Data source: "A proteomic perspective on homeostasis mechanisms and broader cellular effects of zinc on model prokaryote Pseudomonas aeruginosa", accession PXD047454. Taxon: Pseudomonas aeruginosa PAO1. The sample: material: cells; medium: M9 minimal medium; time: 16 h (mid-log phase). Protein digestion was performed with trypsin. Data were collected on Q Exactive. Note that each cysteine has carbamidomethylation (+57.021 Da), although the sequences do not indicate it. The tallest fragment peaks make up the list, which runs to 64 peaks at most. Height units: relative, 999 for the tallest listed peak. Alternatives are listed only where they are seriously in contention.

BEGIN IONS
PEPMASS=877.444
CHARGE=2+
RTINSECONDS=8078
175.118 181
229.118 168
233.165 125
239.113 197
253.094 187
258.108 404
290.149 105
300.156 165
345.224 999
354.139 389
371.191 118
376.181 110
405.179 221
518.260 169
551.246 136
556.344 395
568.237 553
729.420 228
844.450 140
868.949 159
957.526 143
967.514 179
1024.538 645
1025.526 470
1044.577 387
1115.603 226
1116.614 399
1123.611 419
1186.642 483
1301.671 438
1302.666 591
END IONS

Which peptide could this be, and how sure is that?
{"VDTHDAASLDGLVDGIR": "probable"}

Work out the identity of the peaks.
y1 (175.118), y3 (345.224), y7 (729.420), y8 (844.450), y9 (957.526), y10 (1044.577), y11 (1115.603), y12 (1186.642), y13 (1301.671), b5 (568.237), internal-DAA (258.108), internal-DTH (354.139), y13 M+1 (1302.666)

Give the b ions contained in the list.
b5.